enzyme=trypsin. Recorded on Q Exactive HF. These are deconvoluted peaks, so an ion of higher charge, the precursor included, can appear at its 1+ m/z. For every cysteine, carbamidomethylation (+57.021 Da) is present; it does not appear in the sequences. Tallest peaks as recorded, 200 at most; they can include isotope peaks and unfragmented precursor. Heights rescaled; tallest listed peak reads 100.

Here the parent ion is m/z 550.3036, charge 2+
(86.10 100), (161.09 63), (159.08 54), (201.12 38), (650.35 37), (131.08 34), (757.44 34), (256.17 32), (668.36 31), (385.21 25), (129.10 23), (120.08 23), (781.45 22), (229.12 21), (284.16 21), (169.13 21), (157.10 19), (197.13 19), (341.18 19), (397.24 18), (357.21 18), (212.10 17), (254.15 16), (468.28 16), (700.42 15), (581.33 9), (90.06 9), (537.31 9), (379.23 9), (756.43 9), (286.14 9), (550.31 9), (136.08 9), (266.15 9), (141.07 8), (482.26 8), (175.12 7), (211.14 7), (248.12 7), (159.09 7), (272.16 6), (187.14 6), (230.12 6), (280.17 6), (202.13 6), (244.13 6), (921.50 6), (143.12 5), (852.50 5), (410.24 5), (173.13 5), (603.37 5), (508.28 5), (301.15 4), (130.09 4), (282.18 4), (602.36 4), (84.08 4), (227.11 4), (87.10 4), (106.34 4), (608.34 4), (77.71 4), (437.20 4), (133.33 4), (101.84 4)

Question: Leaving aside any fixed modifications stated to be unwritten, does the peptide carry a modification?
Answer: No, none.

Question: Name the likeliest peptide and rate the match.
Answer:
1) VGVEPVSLASAA: high

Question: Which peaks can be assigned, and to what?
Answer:
- 86.10: immonium L/I
- 87.10: immonium L/I iso1
- 90.06: y1
- 129.10: a2
- 131.08: int(AS-CO)
- 141.07: int(AS-H2O)
- 157.10: b2
- 159.08: int(AS)
- 161.09: y2
- 169.13: int(PV-CO)
- 173.13: int(SL-CO)
- 197.13: int(PV)
- 201.12: int(SL)
- 202.13: int(SL) iso1
- 227.11: int(EP)
- 229.12: int(VE)
- 248.12: y3
- 254.15: int(SLA-H2O)
- 256.17: b3
- 266.15: int(PVS-H2O)
- 272.16: int(SLA)
- 284.16: int(PVS)
- 286.14: int(GVE)
- 301.15: y4-H2O
- 357.21: a4
- 385.21: b4
- 397.24: int(PVSL)
- 468.28: int(PVSLA)
- 482.26: b5
- 550.31: parent++
- 581.33: b6
- 650.35: b7-H2O
- 668.36: b7
- 781.45: b8
- 921.50: b10-H2O

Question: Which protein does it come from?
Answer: Carbamoyl phosphate synthase arginine-specific small chain (BJF96_g2508, A0A2J8E4B6), residues 439 to 450.

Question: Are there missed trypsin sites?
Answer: Zero.